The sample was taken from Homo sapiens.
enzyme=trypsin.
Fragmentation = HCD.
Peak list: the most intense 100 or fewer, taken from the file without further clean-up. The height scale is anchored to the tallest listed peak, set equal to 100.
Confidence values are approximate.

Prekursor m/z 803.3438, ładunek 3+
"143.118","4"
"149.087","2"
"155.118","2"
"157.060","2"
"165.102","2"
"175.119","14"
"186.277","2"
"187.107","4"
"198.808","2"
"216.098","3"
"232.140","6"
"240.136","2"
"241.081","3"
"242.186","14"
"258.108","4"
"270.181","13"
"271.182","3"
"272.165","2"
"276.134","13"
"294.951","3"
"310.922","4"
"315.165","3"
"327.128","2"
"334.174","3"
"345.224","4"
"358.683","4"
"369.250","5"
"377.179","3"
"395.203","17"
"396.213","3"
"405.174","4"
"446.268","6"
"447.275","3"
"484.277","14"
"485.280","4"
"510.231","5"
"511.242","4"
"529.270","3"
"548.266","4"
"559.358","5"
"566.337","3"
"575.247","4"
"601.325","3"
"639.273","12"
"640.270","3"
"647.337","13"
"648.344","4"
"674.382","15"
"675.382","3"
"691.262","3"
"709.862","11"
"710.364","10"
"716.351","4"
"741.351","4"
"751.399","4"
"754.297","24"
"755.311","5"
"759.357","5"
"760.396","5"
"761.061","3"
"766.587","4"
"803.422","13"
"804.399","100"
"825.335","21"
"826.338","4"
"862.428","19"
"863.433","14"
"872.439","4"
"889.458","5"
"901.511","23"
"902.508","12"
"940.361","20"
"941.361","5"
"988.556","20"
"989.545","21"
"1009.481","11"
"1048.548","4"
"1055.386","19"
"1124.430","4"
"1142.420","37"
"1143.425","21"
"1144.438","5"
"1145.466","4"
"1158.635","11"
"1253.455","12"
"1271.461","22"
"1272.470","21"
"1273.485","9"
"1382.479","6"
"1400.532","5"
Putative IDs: {"(ac)-KVVDYSQFQESDDADEDYGR": "99%"}
Mods: acetylation on the N-terminus
Calculated mass: 2407.0088 Da
Intensity explained: 51%
Bonds covered: 16 of 19
Source protein: Nuclear ubiquitous casein and cyclin-dependent kinase substrate 1 (NUCKS1, Q9H1E3)
Residues: 9-28
Neutral mass: 2407.010 Da
Annotated peaks: 175.119 y1, 232.140 y2, 395.203 y3, 510.231 y4, 639.273 y5, 754.297 y6, 825.335 y7, 940.361 y8, 1055.386 y9, 1142.420 y10, 1271.461 y11, 270.181 b2, 369.250 b3, 484.277 b4, 647.337 b5, 862.428 b7, 1253.455 y11-H2O, 1382.479 y12-NH3, 691.262 y12-H2O++, 315.165 b5-H2O++, 716.351 b6-H2O, 358.683 b6-H2O++, 143.118 a1, 242.186 a2, 216.098 internal SQ, 258.108 internal QE, 276.134 internal QF, 405.174 internal FQE, 271.182 b2 iso1, 485.280 b4 iso1, 648.344 b5 iso1, 826.338 y7 iso1, 863.433 b7 iso1, 941.361 y8 iso1, 1143.425 y10 iso1, 1144.438 y10 iso2, 1272.470 y11 iso1